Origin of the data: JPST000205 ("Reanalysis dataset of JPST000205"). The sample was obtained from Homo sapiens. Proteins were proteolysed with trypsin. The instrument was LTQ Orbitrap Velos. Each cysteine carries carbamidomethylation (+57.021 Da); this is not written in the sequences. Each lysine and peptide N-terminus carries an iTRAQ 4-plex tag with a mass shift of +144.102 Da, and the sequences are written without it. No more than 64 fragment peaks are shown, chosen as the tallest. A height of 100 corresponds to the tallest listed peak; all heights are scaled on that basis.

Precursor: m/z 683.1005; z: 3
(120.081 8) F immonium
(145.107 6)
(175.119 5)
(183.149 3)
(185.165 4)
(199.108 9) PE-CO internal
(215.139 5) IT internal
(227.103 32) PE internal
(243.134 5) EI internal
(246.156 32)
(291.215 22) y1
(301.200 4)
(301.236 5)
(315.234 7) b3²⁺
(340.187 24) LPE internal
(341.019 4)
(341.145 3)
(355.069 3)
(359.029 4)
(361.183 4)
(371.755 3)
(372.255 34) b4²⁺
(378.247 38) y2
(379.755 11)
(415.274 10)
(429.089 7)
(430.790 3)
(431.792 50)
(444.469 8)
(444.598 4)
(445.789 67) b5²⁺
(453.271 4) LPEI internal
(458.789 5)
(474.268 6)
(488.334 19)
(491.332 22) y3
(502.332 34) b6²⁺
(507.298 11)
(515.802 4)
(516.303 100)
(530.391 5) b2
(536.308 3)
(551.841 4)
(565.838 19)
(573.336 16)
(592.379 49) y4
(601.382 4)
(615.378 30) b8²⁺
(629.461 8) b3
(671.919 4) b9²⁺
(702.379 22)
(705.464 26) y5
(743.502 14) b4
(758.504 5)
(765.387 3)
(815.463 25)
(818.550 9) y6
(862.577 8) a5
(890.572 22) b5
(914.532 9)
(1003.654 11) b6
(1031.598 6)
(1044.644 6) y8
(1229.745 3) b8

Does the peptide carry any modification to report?
Nope.

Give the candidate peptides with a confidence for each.
LKVNFLPEIITLSK, 99%

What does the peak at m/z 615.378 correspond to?
m/z 615.378 is identified as b8²⁺, representing the first 8 residues (LKVNFLPE), charge 2+.

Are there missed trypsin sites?
1 left uncut: after K2.